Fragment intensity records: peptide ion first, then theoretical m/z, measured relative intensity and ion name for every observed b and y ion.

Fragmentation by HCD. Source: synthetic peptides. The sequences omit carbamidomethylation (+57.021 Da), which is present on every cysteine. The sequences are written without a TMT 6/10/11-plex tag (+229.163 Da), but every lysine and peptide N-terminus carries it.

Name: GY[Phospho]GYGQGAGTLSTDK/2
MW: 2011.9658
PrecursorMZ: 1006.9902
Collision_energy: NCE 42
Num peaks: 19
287.192 28 b1
376.276 100 y1
491.303 17 y2
530.221 18 b2
587.243 17 b3
592.350 14 y3
679.382 24 y4
750.306 18 b4
792.466 9 y5
807.328 13 b5
893.514 2 y6
935.386 18 b6
950.536 10 y7
992.408 11 b7
1021.573 3 y8
1063.445 5 b8
1078.594 8 y9
1120.466 5 b9
1263.674 4 y11

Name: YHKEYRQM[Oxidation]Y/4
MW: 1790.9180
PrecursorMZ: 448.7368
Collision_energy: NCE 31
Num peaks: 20
182.081 24 y1
265.650 100 b2++
296.522 32 b3+++
329.117 4 y2
339.536 27 b4+++
393.234 80 b1
393.890 6 b5+++
444.279 34 b3++
445.924 86 b6+++
488.610 98 b7+++
508.800 74 b4++
530.292 12 b2
537.622 47 b8+++
590.332 12 b5++
613.276 10 y4
631.824 35 y7++
668.382 12 b6++
732.412 3 b7++
776.340 21 y5
905.382 26 y6

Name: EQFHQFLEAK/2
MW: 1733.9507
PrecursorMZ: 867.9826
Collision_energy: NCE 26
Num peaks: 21
359.213 48 b1
376.276 100 y1
447.313 84 y2
450.232 6 b5++
487.271 44 b2
551.316 7 y7++
576.355 41 y3
634.340 77 b3
644.830 6 b8++
688.880 22 y9++
689.440 48 y4
771.399 62 b4
836.508 95 y5
899.457 76 b5
964.567 56 y6
1046.526 37 b6
1101.625 69 y7
1159.610 39 b7
1248.694 38 y8
1288.652 58 b8
1376.752 23 y9

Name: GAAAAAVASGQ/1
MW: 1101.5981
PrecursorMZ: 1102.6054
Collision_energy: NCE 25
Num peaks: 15
287.192 2 b1
358.229 6 b2
362.167 2 y4
429.266 11 b3
461.235 2 y5
500.303 22 b4
532.273 1 y6
571.340 36 b5
642.377 61 b6
674.347 2 y8
741.446 100 b7
745.384 2 y9
812.483 71 b8
899.515 41 b9
956.536 17 b10

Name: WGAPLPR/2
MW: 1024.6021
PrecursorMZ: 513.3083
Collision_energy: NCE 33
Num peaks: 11
175.119 44 y1
272.172 30 y2
385.256 1 y3
416.250 33 b1
473.271 18 b2
482.309 30 y4
544.308 100 b3
553.346 10 y5
610.367 58 y6
641.361 14 b4
754.445 95 b5

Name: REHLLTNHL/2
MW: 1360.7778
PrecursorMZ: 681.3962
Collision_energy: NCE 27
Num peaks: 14
269.161 27 y2
383.204 11 y3
386.271 3 b1
484.251 12 y4
515.314 6 b2
547.319 15 b7++
597.336 7 y5
615.849 100 b8++
652.373 7 b3
765.457 8 b4
847.478 5 y7
878.541 13 b5
979.589 4 b6
1093.632 18 b7

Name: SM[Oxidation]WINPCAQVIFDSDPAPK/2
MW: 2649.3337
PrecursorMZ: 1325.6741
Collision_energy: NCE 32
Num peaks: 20
317.202 3 b1
376.276 3 y1
464.238 4 b2
473.328 58 y2
544.366 3 y3
641.418 100 y4
650.317 7 b3
756.445 3 y5
763.401 11 b4
843.477 11 y6
877.444 17 b5
958.504 4 y7
1105.573 5 y8
1134.527 2 b7
1205.564 2 b8
1218.657 3 y9
1333.623 2 b9
1432.691 2 b10
1545.776 1 b11
1773.904 2 y14

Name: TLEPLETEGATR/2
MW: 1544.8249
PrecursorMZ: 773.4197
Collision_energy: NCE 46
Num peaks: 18
175.119 63 y1
276.167 11 y2
331.218 92 b1
347.204 5 y3
404.225 55 y4
444.302 48 b2
533.268 10 y5
573.345 100 b3
634.315 24 y6
670.397 15 b4
763.358 7 y7
783.481 19 b5
876.442 4 y8
912.524 10 b6
973.495 31 y9
1013.572 1 b7
1102.537 2 y10
1215.622 3 y11

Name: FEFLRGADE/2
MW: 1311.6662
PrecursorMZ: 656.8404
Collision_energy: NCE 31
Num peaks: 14
148.060 3 y1
263.087 8 y2
377.239 5 b1
391.146 1 y4
461.771 13 b5++
490.282 2 b6++
506.281 9 b2
525.800 3 b7++
583.314 100 b8++
653.350 7 b3
660.331 2 y6
766.434 6 b4
807.400 5 y7
936.442 4 y8

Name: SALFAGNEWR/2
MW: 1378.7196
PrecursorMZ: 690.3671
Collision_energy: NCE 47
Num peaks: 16
175.119 92 y1
317.202 69 b1
361.198 52 y2
388.239 95 b2
490.241 3 y3
501.323 100 b3
604.284 3 y4
648.392 54 b4
661.305 5 y5
719.429 17 b5
732.342 8 y6
776.450 17 b6
879.411 5 y7
890.493 9 b7
992.495 3 y8
1063.532 3 y9